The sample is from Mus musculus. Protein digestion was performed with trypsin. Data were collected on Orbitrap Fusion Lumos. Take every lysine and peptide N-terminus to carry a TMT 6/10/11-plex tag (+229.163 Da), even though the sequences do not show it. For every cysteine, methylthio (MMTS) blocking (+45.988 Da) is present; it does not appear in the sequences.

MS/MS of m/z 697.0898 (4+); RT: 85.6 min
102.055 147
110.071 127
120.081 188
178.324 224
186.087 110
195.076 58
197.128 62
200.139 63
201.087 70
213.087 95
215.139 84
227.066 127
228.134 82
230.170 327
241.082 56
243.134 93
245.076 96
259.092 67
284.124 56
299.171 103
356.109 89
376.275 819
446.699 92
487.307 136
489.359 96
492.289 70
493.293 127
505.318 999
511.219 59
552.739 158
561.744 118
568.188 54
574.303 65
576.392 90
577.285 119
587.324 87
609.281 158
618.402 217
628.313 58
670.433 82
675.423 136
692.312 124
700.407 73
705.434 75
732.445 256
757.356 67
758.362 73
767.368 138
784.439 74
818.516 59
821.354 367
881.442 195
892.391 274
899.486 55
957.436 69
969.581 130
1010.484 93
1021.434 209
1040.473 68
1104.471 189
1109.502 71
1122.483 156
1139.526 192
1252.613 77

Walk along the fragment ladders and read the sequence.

In neutral form, the 4+ precursor at m/z 697.0898 has a mass of 2784.330 Da.

y ions read from the C-terminal end; the starting point is water plus a proton (19.018):
y1 376.275: +357.257 = K(+229.16)
y2 505.318: +129.043 = E
y3 618.402: +113.084 = L/I
y4 675.423: +57.021 = G
y5 732.445: +57.022 = G
y6 881.442: +148.997 = C(+45.99)
y7 1010.484: +129.042 = E
y8 1139.526: +129.042 = E
y9 1252.613: +113.087 = L/I
The last y ion falls 1532.72 short of MH+, which corresponds to an open gap

b series, read from the N-terminus, beginning at a proton (1.007):
b 577.285: +576.278 = an open gap
b 692.312: +115.027 = D
b 821.354: +129.042 = maybe E
b 892.391: +71.037 = A
b 1021.434: +129.043 = E
b 1122.483: +101.049 = T

Between the cleavages of b 1122.483 and y 1252.613, by the precursor mass: 411.25 = an open gap

These singly charged ions give only part of the sequence: [gap 576.278]D[gap 129.042]AET[gap 411.25]LEECGGLEK. Each L may be isoleucine.

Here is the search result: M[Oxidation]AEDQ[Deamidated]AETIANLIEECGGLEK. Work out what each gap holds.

- [TMT6plex]-M[Oxidation]AE: calculated 576.278, observed 576.278
- Q[Deamidated]: calculated 129.043, observed 129.042
- IANL: calculated 411.248, observed 411.25
The peptide's calculated mass is 2784.327 Da.

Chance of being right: 99%
Marked peaks:
* 376.275 = y1 +K
* 505.318 = y2 +E
* 618.402 = y3 +L
* 675.423 = y4 +G
* 732.445 = y5 +G
* 881.442 = y6 +C
* 1010.484 = y7 +E
* 1139.526 = y8 +E
* 1252.613 = y9 +I
* 577.285 = b3 +M[Oxidation]AE
* 692.312 = b4 +D
* 821.354 = b5 +Q[Deamidated]
* 892.391 = b6 +A
* 1021.434 = b7 +E
* 1122.483 = b8 +T
* 487.307 = y2-H2O
* 628.313 = b4-CH4SO
* 757.356 = b5-CH4SO
* 957.436 = b7-CH4SO
* 1104.471 = b8-H2O
* 186.087 = AN internal
* 197.128 = TI-H2O internal
* 200.139 = NL-CO internal
* 201.087 = AE internal
* 215.139 = TI internal
* 227.066 = ED-H2O internal
* 228.134 = NL internal
* 241.082 = EE-H2O internal
* 243.134 = IE internal
* 245.076 = ED internal
* 259.092 = EE internal
* 299.171 = IAN internal
* 102.055 = E immonium
* 230.170 = whole tag